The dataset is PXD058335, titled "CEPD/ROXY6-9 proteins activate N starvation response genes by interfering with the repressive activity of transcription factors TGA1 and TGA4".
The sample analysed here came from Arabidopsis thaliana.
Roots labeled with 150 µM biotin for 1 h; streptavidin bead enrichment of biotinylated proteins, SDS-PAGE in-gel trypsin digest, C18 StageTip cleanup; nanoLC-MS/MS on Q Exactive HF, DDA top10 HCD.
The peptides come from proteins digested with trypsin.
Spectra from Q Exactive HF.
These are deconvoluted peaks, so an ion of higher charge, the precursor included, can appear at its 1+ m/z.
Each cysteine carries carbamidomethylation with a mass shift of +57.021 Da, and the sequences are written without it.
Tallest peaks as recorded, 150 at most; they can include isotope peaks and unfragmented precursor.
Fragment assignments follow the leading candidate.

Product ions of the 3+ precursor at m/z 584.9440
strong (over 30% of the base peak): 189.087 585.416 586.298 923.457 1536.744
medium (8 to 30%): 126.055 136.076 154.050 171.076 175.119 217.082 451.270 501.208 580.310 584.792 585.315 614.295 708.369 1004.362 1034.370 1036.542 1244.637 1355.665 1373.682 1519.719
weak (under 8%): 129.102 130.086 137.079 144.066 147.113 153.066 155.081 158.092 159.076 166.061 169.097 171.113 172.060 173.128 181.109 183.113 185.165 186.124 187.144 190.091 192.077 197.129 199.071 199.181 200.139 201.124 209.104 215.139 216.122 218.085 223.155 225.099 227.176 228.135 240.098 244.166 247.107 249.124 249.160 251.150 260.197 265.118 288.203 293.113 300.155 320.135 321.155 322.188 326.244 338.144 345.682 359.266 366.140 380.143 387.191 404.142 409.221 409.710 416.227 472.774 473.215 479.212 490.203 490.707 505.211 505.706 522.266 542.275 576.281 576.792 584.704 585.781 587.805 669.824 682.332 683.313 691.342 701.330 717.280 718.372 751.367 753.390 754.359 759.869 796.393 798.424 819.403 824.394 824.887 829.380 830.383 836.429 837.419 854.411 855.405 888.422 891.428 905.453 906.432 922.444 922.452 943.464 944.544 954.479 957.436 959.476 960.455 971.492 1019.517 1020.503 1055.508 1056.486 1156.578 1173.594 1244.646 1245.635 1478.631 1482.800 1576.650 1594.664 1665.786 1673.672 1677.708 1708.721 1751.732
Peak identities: 175.119 is y1+ +R, 288.203 is y2+ +I, 451.270 is y3+ +Y, 580.310 is y4+ +E, 708.369 is y5+ +Q, 836.429 is y6+ +Q, 923.457 is y7+ +S, 1036.542 is y8+ +L, 1173.594 is y9+ +H, 1244.637 is y10+ +A, 1373.682 is y11+ +E, 1536.744 is y12+ +Y, 1665.786 is y13+ +E, 217.082 is b2+ +SE, 380.143 is b3+ +Y, 717.280 is b6+ +EAH, 158.092 is y1-NH3+, 691.342 is y5-NH3+, 345.682 is y5-H2O++, 819.403 is y6-NH3+, 409.710 is y6-H2O++, 905.453 is y7-H2O+, 906.432 is y7-NH3+, 1019.517 is y8-NH3+, 1156.578 is y9-NH3+, 1355.665 is y11-H2O+, 1519.719 is y12-NH3+, 759.869 is y12-H2O++, 824.394 is y13-H2O++, 199.071 is b2-H2O+, 189.087 is a2+, 173.128 is int(LS-CO), 181.109 is int(AH-CO), 183.113 is int(LS-H2O), 201.124 is int(LS), 209.104 is int(AH), 223.155 is int(HL-CO), 251.150 is int(HL), 265.118 is int(EY-CO), 293.113 is int(EY), 320.135 is int(EAH-H2O), 322.188 is int(AHL), 338.144 is int(EAH), 409.221 is int(AHLS), 501.208 is int(YEAH), 136.076 is Imm-Y, 137.079 is Imm-Y M+1, 190.091 is a2+ M+1, 218.085 is b2+ M+1, 1245.635 is y10+ M+1
Match: SEYEAHLSQQEYIR - 99%
Calculated monoisotopic mass: 1751.8115 Da; Error: -0.7 ppm; Explained intensity: 52%; Neutral mass: 1751.810 Da; Order not shown by the fragments: none